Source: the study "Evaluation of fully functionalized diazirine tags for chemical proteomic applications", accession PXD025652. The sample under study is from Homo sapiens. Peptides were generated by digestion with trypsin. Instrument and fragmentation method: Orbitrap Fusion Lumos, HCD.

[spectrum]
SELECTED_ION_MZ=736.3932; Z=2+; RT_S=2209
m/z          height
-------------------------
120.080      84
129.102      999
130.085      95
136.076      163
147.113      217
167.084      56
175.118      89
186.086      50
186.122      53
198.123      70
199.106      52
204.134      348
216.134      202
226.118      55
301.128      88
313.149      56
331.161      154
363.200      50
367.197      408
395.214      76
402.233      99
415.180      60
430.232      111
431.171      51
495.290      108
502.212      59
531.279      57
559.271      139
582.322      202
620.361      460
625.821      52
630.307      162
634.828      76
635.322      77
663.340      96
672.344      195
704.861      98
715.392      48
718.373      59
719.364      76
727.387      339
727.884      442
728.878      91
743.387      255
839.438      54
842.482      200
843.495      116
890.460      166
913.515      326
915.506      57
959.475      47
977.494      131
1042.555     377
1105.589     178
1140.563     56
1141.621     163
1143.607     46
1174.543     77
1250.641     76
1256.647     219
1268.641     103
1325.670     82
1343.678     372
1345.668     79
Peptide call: KSDVEAIFSKYGK - firm
Modifications: none
Chemical formula: C67H106N16O21
Monoisotopic mass: 1470.7718 Da
Matched intensity: 80%
Bond coverage: 12 of 12
Peak annotations: y1-H2O+ at 129.102 | parent-NH3++ at 727.884 | y3+ at 367.197 | y9+ at 1042.555 | y12+ at 1343.678 | y2+ at 204.134 | parent-H2O++ at 727.387 | y8+ at 913.515 | b7+ at 743.387 | y11+ at 1256.647 | y1+ at 147.113 | y5+ at 582.322 | b2+ at 216.134 | y7+ at 842.482 | y12++ at 672.344 | b10+ at 1105.589 | b8+ at 890.460 | y10+ at 1141.621 | imm. Y at 136.076 | b6+ at 630.307 | b3+ at 331.161 | b5+ at 559.271 | b9+ at 977.494 | b4+ at 430.232 | y4+ at 495.290 | b11+ at 1268.641 | a4+ at 402.233 | b12++ at 663.340 | y1-NH3+ at 130.085 | imm. F at 120.080 | b12+ at 1325.670 | b11-H2O+ at 1250.641 | b11++ at 634.828 | b2-H2O+ at 198.123 | int. DVEA at 415.180 | a5+ at 531.279 | b3-H2O+ at 313.149 | y2-H2O+ at 186.122 | b2-NH3+ at 199.106 | b11-H2O++ at 625.821 | int. FSK at 363.200 | b9-H2O+ at 959.475